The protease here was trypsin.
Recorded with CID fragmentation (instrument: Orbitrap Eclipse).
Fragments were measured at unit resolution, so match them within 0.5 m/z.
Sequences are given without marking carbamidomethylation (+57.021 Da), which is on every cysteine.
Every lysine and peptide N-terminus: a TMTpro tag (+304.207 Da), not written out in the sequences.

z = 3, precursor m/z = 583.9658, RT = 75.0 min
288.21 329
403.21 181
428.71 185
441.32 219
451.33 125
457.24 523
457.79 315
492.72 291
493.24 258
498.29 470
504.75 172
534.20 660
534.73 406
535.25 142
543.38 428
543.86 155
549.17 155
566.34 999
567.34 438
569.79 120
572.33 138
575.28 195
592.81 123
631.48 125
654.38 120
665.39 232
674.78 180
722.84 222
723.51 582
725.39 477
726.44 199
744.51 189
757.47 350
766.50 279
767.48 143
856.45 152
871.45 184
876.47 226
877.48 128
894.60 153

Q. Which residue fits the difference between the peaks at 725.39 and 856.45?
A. A gap of 131.06 fits methionine (M), residue mass 131.04.

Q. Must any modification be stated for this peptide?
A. None to report.

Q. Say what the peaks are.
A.
m/z 566.34: y4
m/z 534.20: b8-H2O^2+
m/z 457.24: b6^2+
m/z 725.39: b4
m/z 567.34: y4 isotope
m/z 543.38: b8^2+
m/z 288.21: y2
m/z 492.72: b7^2+
m/z 766.50: y6
m/z 665.39: y5
m/z 876.47: y8-H2O
m/z 722.84: b11-H2O^2+
m/z 726.44: b4 isotope
m/z 403.21: y3
m/z 894.60: y8
m/z 856.45: b5
m/z 767.48: y6 isotope
m/z 877.48: y8-H2O isotope
m/z 592.81: b9^2+
m/z 654.38: b3

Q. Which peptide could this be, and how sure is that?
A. DAYAMGATVYDLR
Confidence in the match: 99%

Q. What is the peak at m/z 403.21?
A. The m/z 403.21 peak is y3, meaning the last 3 residues (DLR), charge 1+.

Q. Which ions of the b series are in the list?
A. b3, b4, b5, b6, b7, b8 and b9.

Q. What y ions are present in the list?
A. y2, y3, y4, y5, y6 and y8.